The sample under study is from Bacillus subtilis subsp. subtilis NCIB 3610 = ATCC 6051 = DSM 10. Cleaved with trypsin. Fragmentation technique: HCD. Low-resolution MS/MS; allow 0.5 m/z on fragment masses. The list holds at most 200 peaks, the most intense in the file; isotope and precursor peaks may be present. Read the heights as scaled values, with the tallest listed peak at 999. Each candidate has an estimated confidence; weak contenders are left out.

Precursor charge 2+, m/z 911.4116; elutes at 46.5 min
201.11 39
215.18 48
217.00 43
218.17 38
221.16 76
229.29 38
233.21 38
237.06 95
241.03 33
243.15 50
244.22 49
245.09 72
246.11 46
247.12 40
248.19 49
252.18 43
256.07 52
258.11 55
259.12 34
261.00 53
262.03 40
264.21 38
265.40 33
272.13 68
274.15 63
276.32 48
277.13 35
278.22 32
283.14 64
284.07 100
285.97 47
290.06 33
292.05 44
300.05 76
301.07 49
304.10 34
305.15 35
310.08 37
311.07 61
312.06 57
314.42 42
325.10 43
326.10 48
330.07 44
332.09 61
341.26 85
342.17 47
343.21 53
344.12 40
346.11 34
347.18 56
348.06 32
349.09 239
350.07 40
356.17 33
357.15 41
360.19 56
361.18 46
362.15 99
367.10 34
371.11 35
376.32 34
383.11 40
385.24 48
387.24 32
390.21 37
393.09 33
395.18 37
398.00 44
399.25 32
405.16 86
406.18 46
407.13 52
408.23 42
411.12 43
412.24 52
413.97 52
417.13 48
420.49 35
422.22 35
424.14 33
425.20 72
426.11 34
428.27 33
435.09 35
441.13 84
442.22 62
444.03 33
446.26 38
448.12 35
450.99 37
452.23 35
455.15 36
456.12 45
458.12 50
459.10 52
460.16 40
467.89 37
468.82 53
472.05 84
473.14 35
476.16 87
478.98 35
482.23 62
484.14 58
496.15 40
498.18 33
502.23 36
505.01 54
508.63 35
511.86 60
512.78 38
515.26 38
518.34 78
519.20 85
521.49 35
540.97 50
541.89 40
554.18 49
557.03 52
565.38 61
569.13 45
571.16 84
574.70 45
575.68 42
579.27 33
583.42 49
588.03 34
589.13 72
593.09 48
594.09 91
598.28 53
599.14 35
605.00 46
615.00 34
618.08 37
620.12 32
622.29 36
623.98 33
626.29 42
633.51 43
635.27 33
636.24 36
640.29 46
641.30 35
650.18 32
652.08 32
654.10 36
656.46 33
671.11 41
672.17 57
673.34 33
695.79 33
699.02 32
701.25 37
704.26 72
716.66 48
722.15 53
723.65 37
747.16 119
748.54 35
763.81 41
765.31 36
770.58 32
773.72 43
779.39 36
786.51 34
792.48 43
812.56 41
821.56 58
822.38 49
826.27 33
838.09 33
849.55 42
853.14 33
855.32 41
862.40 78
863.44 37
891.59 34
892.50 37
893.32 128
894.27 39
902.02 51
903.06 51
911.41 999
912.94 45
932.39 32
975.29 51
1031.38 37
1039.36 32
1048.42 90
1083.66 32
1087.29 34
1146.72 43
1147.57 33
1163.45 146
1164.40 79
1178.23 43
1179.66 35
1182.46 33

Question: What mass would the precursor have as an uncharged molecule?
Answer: Evaluating 2 × (m/z − 1.00728) gives 1820.809 Da.

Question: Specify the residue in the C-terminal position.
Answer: K (lysine).

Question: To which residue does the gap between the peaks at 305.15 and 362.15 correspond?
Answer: The difference is 57.00, which corresponds to glycine (G), residue mass 57.02.

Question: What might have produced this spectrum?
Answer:
1. GYQYFDWDGTINGGTK (very strong)

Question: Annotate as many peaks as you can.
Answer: 349.09 is b(3); 1163.45 is y(11); 747.16 is y(8); 362.15 is y(4); 1048.42 is y(10); 476.16 is y(5); 1164.40 is y(11) isotope; 862.40 is y(9); 221.16 is b(2); 332.09 is b(3)-NH3; 484.14 is a(4); 248.19 is y(2); 350.07 is b(3) isotope; 863.44 is y(9) isotope; 305.15 is y(3)

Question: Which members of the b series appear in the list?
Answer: b2 and b3.

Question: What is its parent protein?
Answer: Minor extracellular protease Vpr (vpr, P29141), residues 761 to 776.

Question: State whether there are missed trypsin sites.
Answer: None were missed.